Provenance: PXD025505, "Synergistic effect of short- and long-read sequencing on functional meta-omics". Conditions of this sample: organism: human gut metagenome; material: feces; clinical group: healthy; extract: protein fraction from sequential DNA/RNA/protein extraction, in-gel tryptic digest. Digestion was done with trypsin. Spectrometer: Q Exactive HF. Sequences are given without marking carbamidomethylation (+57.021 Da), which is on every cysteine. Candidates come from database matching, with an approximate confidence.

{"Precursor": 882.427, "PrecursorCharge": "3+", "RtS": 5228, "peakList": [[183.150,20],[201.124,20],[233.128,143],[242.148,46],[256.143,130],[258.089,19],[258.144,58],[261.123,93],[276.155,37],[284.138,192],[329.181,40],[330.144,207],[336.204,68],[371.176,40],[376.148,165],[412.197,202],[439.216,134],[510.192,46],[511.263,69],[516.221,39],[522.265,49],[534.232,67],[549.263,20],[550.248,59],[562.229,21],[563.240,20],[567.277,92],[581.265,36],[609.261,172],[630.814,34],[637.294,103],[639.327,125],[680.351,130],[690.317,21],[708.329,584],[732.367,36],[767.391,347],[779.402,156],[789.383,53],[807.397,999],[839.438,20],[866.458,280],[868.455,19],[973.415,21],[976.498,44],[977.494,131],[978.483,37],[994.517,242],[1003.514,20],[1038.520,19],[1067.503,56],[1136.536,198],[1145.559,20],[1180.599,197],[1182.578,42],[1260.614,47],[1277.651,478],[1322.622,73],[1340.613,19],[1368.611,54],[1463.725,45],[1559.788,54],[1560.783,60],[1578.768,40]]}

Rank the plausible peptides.
VVHGEDAVPYS[Formyl]WPWQVSLQYEK
How sure: probable, 90%

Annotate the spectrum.
201.12,internal SL
233.13,internal PY-CO
242.15,internal LQ
258.14,y2-H2O
261.12,internal PY
276.16,y2
284.14,y4^2+
329.18,internal SLQ
336.20,b3
376.15,internal PYS[Formyl]
412.20,internal PWQ
439.22,y3
511.26,internal PWQV
522.27,b5
549.26,y4-H2O
550.25,y4-NH3
562.23,internal PYS[Formyl]W
567.28,y4
630.81,y10-NH3^2+
637.29,b6
639.33,y10^2+
680.35,y5
690.32,b7-H2O
708.33,b7
732.37,y11^2+
767.39,y6
779.40,a8
789.38,b8-H2O
807.40,b8
866.46,y7
976.50,y8-H2O
977.49,y8-NH3
994.52,y8
1067.50,b10
1180.60,y9
1260.61,y10-NH3
1277.65,y10
1368.61,b12
1463.73,y11
1578.77,y12